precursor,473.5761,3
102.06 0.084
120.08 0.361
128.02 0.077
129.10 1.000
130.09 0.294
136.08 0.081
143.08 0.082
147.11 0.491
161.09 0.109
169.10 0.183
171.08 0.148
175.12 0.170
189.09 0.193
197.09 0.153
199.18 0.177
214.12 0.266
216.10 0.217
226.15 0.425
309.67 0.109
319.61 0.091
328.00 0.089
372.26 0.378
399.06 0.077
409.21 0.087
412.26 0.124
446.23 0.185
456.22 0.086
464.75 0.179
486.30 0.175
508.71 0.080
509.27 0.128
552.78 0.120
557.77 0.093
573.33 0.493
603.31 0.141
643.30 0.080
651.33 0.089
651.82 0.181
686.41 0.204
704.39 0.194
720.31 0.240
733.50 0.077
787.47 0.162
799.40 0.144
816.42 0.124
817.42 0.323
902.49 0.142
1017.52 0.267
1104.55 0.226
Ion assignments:
y1 +K: 147.11
y3 +PK: 372.26
y4 +N: 486.30
y5 +S: 573.33
y6 +L: 686.41
y7 +T: 787.47
y8 +D: 902.49
y9 +D: 1017.52
y9 2+: 509.27
y10 +S: 1104.55
y10 2+: 552.78
y11 2+ +T: 603.31
b2 +VN: 214.12
y1-H2O: 129.10
y1-NH3: 130.09
y12-H2O 2+: 651.33
y12-NH3 2+: 651.82
b2-NH3: 197.09
internal TS-CO: 161.09
internal TS-H2O: 171.08
internal TS: 189.09
internal NT: 216.10
internal PK: 226.15
Sequence: VNTSDDTLSNPKK
Posterior probability: 99%
Lower-ranked matches: none
PTMs: none
Monoisotopic mass: 1417.7049 Da
Precursor error: +1.1 ppm
Intensity explained: 63%
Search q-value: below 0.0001
Neutral mass: 1417.706 Da

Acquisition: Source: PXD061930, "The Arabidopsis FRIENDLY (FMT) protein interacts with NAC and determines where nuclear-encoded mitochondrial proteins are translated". The analysed material came from Arabidopsis thaliana. Conditions of this sample: material: seedlings; time: 8 days growth, 6 h biotin labelling; medium: liquid medium; extract: streptavidin-purified biotinylated proteins, on-bead trypsin digest. The sample was digested using trypsin. Instrument | Q Exactive Plus.